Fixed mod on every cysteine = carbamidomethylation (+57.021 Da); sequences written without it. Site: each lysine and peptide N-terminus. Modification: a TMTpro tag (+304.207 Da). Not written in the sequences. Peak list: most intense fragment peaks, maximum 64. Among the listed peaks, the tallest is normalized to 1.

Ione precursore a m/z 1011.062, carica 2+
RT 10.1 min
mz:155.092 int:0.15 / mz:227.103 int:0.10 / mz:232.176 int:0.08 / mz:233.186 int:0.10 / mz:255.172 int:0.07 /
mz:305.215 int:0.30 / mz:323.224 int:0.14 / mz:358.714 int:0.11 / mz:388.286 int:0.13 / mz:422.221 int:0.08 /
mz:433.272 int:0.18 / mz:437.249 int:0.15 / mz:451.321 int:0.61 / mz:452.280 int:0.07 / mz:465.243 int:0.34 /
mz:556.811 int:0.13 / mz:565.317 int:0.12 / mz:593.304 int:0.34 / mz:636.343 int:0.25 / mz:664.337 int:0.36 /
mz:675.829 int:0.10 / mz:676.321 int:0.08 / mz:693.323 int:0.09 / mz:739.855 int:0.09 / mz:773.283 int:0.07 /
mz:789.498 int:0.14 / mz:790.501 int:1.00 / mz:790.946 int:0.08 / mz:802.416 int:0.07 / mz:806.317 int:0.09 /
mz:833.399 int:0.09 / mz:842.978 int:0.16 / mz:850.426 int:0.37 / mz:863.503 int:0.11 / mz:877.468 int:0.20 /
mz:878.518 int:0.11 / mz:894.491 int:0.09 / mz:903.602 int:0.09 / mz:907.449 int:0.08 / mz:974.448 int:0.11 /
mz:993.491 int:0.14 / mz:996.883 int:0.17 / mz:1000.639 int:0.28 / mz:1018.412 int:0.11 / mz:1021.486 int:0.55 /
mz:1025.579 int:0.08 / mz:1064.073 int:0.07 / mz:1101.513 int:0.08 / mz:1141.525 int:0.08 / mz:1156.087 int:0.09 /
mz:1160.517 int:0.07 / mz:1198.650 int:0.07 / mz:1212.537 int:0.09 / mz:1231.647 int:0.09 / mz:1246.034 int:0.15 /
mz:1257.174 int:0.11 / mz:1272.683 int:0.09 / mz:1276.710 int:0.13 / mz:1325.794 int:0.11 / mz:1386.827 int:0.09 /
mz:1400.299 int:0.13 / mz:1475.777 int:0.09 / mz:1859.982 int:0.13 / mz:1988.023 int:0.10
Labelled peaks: {"451.321": "y1 +K", "790.501": "y4 +PEL", "1000.639": "y6 +PL", "465.243": "b1 +C", "593.304": "b2 +Q", "664.337": "b3 +A", "850.426": "b4 +W", "907.449": "b5 +G", "1021.486": "b6 +N", "833.399": "b4-NH3", "1101.513": "b7-NH3", "437.249": "a1", "636.343": "a3", "993.491": "a6", "227.103": "int PE", "305.215": "cleaved tag"}
Peptide call: CQAWGNPLPELK
Chance of being right: 0.99
Other candidates: n/a
Matched intensity: 50%; Cleavages seen: 8 of 11; Precursor neutral mass: 2020.109 Da

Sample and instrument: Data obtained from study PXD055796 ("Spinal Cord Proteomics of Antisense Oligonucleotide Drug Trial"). Organism(s): Homo sapiens. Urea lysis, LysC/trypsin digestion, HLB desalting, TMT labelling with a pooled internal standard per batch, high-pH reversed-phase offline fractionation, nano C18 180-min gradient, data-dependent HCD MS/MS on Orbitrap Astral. The sample: run type: fraction series; material: spinal cord tissue; extract: high-pH reversed-phase peptide fraction; fraction: 06. Digestion protease: trypsin. MS2 spectra: HCD, acquired on Orbitrap Astral.